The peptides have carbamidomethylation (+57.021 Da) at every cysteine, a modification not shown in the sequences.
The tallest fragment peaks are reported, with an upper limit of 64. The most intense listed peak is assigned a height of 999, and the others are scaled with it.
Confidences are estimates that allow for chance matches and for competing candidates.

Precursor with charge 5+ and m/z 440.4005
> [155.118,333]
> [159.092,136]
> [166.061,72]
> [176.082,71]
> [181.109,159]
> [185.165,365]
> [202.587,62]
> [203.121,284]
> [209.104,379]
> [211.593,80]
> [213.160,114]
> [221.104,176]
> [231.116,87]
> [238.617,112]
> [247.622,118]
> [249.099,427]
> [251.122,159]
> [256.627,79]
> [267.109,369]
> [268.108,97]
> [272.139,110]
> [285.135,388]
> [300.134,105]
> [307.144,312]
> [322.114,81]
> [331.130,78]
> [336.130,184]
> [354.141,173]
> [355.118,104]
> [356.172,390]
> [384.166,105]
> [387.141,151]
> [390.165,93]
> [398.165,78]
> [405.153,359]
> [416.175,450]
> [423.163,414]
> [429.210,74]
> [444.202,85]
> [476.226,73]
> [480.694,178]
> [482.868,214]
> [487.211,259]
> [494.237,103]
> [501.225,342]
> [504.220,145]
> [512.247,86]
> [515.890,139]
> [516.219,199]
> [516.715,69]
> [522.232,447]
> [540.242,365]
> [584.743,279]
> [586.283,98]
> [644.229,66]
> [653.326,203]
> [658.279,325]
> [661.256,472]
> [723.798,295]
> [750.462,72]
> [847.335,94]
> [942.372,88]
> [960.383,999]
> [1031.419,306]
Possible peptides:
- EHSSVLVMFHAPW(+15.99)CGHCK (confidence 0.50)
- EHSSVLVMFHAP(+15.99)WCGHCK (confidence 0.45)
Same sequence; the site is what is uncertain.
Taxon: Mus musculus
Fragment ions (best match): 307.144 is y2 +CK | 444.202 is y3 +H | 501.225 is y4 +G | 661.256 is y5 +C | 331.130 is y5^2+ | 960.383 is y7 +PW(+15.99) | 480.694 is y7^2+ | 1031.419 is y8 +A | 584.743 is y9^2+ +H | 390.165 is y9^3+ | 658.279 is y10^2+ +F | 723.798 is y11^2+ +M | 482.868 is y11^3+ | 515.890 is y12^3+ +V | 267.109 is b2 +EH | 354.141 is b3 +S | 540.242 is b5 +SV | 653.326 is b6 +L | 644.229 is y5-NH3 | 249.099 is b2-H2O | 336.130 is b3-H2O | 423.163 is b4-H2O | 522.232 is b5-H2O | 512.247 is a5 | 181.109 is HA-CO internal | 185.165 is VL-CO internal | 203.121 is VM-CO internal | 209.104 is HA internal | 213.160 is VL internal | 231.116 is VM internal | 272.139 is PW(+15.99)-CO internal | 285.135 is FH internal | 300.134 is PW(+15.99) internal | 355.118 is CGH internal | 356.172 is FHA internal | 416.175 is MFH internal | 487.211 is MFHA internal | 159.092 is immonium W | 516.219 is y12^3+ isotope

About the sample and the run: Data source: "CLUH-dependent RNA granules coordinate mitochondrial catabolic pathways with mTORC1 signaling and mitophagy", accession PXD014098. Biological source: Mus musculus. Sample conditions: material: primary hepatocytes; genotype: liver-specific Cluh knockout. For digestion, trypsin was used. Spectra from Q Exactive, fragmentation method HCD.